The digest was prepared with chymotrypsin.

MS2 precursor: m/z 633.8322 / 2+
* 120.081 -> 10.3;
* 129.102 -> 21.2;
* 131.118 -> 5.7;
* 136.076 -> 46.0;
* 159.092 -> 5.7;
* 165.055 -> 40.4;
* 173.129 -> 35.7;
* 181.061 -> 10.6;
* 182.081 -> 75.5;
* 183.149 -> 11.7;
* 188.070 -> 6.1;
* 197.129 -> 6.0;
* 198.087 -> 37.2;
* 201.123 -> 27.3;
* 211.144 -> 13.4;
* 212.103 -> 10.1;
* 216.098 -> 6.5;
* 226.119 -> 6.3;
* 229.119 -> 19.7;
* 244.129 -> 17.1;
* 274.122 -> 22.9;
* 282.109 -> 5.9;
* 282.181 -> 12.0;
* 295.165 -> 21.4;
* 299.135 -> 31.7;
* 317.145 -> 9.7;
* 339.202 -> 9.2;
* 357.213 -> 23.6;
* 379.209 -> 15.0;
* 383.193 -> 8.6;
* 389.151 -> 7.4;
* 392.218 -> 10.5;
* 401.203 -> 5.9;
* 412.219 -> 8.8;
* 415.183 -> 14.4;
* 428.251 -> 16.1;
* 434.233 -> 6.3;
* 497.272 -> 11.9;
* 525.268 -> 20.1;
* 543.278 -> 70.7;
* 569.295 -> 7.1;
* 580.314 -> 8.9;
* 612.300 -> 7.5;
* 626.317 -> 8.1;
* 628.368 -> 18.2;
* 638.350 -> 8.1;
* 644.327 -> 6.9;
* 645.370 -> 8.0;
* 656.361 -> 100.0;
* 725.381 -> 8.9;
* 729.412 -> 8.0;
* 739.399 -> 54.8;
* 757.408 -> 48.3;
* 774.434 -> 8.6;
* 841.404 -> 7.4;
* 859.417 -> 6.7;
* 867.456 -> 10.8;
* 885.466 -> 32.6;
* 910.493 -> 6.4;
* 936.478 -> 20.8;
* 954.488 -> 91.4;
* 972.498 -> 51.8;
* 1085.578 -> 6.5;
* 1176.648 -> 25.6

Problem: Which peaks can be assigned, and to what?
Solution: y1 (182.081); y2 (295.165); b2 (244.129); b3 (357.213); b4 (428.251); b5 (543.278); b6 (656.361); b7 (757.408); b7^2 (379.209); b8 (885.466); b9 (972.498); b10 (1085.578); b2-H2O (226.119); b3-H2O (339.202); b5-H2O (525.268); b6-H2O (638.350); b7-H2O (739.399); b8-H2O (867.456); b8-H2O^2 (434.233); b9-H2O (954.488); a6 (628.368); a7 (729.412); int(SI-CO) (173.129); int(QS-H2O) (198.087); int(SI) (201.123); int(QS) (216.098); int(DI) (229.119); int(TQS-H2O) (299.135); int(TQS) (317.145); int(ADIT) (401.203); int(DIAD) (415.183); imm(Y) (136.076)

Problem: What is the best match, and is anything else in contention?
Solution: {"KDIADITQSIY": "99%"}